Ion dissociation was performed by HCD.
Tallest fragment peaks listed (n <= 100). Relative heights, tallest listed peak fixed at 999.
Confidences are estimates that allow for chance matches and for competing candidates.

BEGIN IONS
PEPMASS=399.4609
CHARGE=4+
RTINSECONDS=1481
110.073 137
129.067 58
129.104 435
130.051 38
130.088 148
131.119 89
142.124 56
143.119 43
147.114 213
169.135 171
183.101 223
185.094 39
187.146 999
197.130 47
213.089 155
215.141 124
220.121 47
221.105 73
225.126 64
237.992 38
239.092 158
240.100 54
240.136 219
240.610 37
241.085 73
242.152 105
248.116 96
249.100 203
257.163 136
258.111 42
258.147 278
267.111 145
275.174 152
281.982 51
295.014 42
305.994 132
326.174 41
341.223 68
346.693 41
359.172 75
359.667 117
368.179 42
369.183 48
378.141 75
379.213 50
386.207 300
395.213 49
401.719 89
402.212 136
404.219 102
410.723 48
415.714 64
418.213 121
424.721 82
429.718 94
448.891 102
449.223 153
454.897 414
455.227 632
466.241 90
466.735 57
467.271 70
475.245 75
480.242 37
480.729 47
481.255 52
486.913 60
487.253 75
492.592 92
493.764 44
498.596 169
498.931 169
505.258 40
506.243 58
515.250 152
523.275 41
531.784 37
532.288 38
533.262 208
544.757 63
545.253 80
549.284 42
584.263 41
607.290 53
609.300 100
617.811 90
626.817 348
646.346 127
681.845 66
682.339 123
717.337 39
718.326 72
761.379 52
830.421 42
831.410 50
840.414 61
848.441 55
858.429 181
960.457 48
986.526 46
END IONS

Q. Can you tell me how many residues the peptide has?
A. The peptide has 13 residues.

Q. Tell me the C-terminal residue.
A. Lysine, i.e. K.

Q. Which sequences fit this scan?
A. TIQHEKPDLEEQK
Estimated confidence: very high
Next best: none close

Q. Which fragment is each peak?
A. 147.114 (y1), 275.174 (y2), 404.219 (y3), 533.262 (y4), 646.346 (y5), 761.379 (y6), 858.429 (y7), 429.718 (y7++), 986.526 (y8), 493.764 (y8++), 626.817 (y10++), 418.213 (y10+++), 498.596 (y12+++), 215.141 (b2), 609.300 (b5), 475.245 (b8++), 531.784 (b9++), 129.104 (y1-H2O), 130.088 (y1-NH3), 257.163 (y2-H2O), 258.147 (y2-NH3), 386.207 (y3-H2O), 515.250 (y4-H2O), 840.414 (y7-H2O), 549.284 (y9-H2O++), 617.811 (y10-H2O++), 681.845 (y11-H2O++), 682.339 (y11-NH3++), 197.130 (b2-H2O), 326.174 (b3-NH3), 466.241 (b8-H2O++), 466.735 (b8-NH3++), 523.275 (b9-NH3++), 187.146 (a2), 185.094 (int. PD-CO), 213.089 (int. PD), 240.100 (int. EQ-H2O), 242.152 (int. IQ), 249.100 (int. HE-H2O), 258.111 (int. EQ), 267.111 (int. HE), 379.213 (int. IQH), 584.263 (int. PDLEE), 110.073 (immonium H), 498.931 (y12+++ isotope), 532.288 (b9++ isotope)

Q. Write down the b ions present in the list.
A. b2, b5, b8 and b9.

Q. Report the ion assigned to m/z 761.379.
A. The peak at m/z 761.379 is the ion y6, which here means the last 6 residues (DLEEQK), charge 1+.